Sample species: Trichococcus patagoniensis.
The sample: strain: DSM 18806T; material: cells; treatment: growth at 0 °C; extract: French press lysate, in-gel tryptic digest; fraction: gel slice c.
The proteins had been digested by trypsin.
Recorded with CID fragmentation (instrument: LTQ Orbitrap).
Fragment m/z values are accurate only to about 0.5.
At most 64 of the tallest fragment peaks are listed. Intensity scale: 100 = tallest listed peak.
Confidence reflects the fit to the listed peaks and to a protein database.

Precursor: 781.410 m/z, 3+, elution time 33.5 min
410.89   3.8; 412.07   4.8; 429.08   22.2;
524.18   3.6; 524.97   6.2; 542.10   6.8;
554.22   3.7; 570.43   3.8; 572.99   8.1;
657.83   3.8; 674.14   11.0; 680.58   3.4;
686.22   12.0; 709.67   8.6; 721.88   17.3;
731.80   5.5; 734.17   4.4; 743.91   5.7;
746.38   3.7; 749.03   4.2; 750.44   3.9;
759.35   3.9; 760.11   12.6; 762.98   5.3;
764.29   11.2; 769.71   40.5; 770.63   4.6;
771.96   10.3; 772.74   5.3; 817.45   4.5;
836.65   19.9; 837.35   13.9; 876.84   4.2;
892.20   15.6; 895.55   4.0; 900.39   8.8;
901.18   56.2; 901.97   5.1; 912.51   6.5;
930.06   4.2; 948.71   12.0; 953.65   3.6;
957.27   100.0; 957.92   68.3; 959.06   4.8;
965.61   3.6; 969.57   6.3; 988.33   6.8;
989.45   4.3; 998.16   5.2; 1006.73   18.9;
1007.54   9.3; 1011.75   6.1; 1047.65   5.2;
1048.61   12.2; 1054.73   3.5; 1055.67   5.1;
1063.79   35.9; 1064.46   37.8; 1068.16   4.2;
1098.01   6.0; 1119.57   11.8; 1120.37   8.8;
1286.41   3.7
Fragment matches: 957.27 y18 2+, 901.18 y17 2+, 1064.46 y20 2+, 429.08 b4, 721.88 y14 2+, 892.20 y17-H2O 2+, 837.35 y16 2+, 948.71 y18-H2O 2+, 686.22 y13 2+, 900.39 b8, 709.67 y20 3+, 572.99 y10 2+, 657.83 y12 2+, 524.18 b5-H2O
Best hit: NTNVIQTEAGGITQHIGAYQVK (90%)
Explained intensity: 42% | Source protein: Translation initiation factor IF-2 (infB, A0A2T5IKA0) | Position in protein: 343-364 | Order not shown by the fragments: N1-T2, N3-V4, T7-E8, G11-I12, T13-K22